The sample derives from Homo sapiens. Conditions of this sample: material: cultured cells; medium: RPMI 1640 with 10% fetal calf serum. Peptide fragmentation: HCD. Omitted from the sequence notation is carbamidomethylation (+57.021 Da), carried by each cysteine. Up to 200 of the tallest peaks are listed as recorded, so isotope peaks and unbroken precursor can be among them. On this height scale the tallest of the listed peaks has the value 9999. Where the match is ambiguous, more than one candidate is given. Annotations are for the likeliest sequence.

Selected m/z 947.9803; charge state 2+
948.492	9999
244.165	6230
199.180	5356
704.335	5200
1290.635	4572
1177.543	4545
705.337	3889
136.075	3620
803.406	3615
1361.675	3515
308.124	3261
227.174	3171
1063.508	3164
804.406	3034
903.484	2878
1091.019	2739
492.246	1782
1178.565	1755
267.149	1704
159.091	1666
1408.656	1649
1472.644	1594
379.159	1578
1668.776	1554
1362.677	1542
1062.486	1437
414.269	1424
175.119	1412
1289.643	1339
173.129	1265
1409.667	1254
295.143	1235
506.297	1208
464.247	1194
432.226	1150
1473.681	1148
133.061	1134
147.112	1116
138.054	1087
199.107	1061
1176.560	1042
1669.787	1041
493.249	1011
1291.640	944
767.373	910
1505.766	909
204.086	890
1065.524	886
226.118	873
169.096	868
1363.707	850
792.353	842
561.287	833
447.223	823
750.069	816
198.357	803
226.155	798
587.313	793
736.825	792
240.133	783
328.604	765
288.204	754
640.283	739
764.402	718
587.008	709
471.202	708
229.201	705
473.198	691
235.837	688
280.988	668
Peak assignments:
- imm(Y), 136.075
- y1, 147.112
- a2, 199.180
- y2-H2O, 226.155
- b2, 227.174
- y2, 244.165
- int SGY, 308.124
- int SGYA, 379.159
- y4, 432.226
- b6-H2O, 587.313
- y7, 704.335
- y7 M+1, 705.337
- y8, 803.406
- y8 M+1, 804.406
- y11, 1177.543
- y12, 1290.635
- y12 M+1, 1291.640
- y16, 1668.776
- y16 M+1, 1669.787
Proposed peptide: LISGYALN(+0.98)CVVGSQGMPK (0.85)
Chemical formula: C82H135N21O26S2; Calculated mass: 1893.9329 Da; Precursor error: +7.0 ppm; Bonds covered: 8 of 17; From protein: T-complex protein 1 subunit alpha (TCP1, P17987); Protein positions: 210-227